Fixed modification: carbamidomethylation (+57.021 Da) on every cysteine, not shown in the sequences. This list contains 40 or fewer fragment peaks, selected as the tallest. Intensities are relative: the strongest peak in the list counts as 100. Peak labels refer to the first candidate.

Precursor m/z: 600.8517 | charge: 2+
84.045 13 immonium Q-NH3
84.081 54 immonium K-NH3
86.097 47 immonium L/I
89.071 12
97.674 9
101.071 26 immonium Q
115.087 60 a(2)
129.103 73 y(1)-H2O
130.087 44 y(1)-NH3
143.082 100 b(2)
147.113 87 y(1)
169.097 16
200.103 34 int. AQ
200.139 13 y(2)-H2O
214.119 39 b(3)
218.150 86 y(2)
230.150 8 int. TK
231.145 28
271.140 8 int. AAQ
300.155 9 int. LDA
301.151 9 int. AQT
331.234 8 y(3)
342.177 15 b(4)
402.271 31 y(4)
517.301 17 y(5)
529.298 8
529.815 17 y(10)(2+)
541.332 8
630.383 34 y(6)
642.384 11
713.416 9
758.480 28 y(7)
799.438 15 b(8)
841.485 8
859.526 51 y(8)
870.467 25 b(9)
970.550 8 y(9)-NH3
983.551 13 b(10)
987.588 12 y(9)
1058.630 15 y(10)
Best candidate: AAAQTKLDALAK (confident, 99%)
Modifications: none
Molecular formula: C52H93N15O17
Bonds covered: 10 of 11
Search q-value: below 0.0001
From protein: Mitochondrial RNA binding complex 1 subunit (LtaPh_3327400, A0A640KWS6)
Order not shown by the fragments: none

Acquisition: Organisms in this study: Leishmania tarentolae and Trypanosoma cruzi cruzi. Digestion of the proteins employed trypsin. Instrument: Q Exactive; fragmentation: HCD.